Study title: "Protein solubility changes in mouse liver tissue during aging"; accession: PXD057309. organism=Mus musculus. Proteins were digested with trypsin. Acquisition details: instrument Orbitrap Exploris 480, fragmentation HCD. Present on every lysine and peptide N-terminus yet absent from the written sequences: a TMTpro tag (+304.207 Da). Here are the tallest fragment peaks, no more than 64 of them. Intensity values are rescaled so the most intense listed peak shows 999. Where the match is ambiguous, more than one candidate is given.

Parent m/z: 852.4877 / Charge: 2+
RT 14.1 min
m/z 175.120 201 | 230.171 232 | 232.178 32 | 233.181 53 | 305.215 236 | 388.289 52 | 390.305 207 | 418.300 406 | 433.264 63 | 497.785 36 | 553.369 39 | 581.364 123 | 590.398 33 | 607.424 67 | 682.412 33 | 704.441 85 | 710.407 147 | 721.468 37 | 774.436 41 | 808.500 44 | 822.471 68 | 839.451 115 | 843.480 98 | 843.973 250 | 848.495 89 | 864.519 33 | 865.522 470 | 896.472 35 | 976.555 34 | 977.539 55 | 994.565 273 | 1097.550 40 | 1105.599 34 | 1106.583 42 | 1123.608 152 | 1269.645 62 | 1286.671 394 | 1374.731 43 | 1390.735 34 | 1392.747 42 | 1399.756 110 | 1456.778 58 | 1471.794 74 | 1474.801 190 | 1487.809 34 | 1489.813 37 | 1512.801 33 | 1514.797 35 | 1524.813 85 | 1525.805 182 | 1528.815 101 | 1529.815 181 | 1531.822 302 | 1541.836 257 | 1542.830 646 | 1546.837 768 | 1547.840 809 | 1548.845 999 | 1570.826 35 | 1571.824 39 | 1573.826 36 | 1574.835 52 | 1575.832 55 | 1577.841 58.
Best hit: LYEEGSNKR (99%)
Mods: only the fixed ones; Intensity explained: 40%; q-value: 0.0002; Measured neutral mass: 1702.961 Da
Fragment assignments:
175.12 y1
305.22 whole tag
390.31 a1
418.30 b1
433.26 y5^2
497.79 y6^2
553.37 a2
581.36 b2
590.40 y2-NH3
607.42 y2
682.41 a3
704.44 y3-NH3
710.41 b3
721.47 y3
808.50 y4
839.45 b4
843.48 precursor-H2O^2
843.97 precursor-NH3^2
848.50 y5-NH3
865.52 y5
896.47 b5
976.56 y6-H2O
977.54 y6-NH3
994.57 y6
1097.55 b7
1105.60 y7-H2O
1106.58 y7-NH3
1123.61 y7
1269.65 y8-NH3
1286.67 y8